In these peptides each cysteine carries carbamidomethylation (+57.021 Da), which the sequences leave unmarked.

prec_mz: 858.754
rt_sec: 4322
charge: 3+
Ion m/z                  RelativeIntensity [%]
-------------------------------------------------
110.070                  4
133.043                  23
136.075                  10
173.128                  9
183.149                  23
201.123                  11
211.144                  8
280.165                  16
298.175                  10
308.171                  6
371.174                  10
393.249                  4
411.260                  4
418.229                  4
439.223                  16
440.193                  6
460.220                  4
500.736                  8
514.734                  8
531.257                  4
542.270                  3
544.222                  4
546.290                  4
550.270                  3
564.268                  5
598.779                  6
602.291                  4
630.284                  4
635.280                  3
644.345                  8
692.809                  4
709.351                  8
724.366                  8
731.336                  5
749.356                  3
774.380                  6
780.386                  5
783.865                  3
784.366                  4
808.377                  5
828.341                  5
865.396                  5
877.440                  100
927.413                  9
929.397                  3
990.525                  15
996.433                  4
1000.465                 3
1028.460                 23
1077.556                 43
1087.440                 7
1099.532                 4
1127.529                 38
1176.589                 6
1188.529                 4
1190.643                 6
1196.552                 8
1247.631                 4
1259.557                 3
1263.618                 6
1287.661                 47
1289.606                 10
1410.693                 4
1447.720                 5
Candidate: VTPMHGGQGYVCPISLPAYQAAEK
Conf.: confident, 99%
Modifications: only the fixed ones
Formula: C114H176N30O34S2
Calculated mass: 2573.2407 Da
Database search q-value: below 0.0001
Precursor neutral mass: 2573.240 Da
Matched peaks: y8 (877.440), y10 (1077.556), b11 (1127.529), internal-PI-CO (183.149), imm. C(cam) (133.043), b10 (1028.460), y8^2 (439.223), b3-H2O (280.165), y9 (990.525), b2 (201.123), b3 (298.175), imm. Y (136.075), internal-CPI (371.174), a2 (173.128), b10^2 (514.734), y13^2 (724.366), y12^2 (644.345), y6 (709.351), internal-PI (211.144), y11 (1190.643), y13 (1447.720), b9 (865.396), y7 (780.386), b11^2 (564.268), b8 (808.377), y4 (418.229), internal-PAYQA (531.257), y5 (546.290), b13^2 (692.809), a11 (1099.532), internal-PAYQAA (602.291), internal-PAYQ (460.220), b15-H2O^2+i (784.366), internal-PISL (411.260), imm. H (110.070), b12-H2O^2 (635.280), a10 (1000.465), b14^2 (749.356), b15-H2O^2 (783.865)

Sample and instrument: Peptides were generated by digestion with trypsin. Instrument: Orbitrap Exploris 480; fragmentation: HCD.